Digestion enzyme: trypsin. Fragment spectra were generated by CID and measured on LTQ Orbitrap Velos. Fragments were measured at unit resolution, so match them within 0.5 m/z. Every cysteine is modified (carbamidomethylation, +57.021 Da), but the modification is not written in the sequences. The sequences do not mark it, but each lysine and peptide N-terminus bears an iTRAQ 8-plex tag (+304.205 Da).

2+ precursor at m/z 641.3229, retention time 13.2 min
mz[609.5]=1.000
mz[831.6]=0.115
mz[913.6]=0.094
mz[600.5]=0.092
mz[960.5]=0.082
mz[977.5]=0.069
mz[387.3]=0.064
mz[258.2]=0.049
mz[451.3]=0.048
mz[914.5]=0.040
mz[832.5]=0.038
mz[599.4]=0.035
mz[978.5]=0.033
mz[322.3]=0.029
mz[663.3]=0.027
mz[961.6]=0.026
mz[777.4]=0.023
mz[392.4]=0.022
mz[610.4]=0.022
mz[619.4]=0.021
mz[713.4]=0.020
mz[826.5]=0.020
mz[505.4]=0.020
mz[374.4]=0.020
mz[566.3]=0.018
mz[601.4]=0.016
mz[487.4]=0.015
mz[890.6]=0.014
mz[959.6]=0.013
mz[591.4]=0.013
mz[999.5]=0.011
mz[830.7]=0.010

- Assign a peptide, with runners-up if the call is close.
  SLNPDEM(+15.99)R - 99%

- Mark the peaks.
  322.3: y2
392.4: b1
451.3: y3
487.4: b2-18
505.4: b2
619.4: b3
663.3: y5
777.4: y6
831.6: b5
832.5: b5 isotope
960.5: b6
961.6: b6 isotope

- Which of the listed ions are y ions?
  y2, y3, y5 and y6.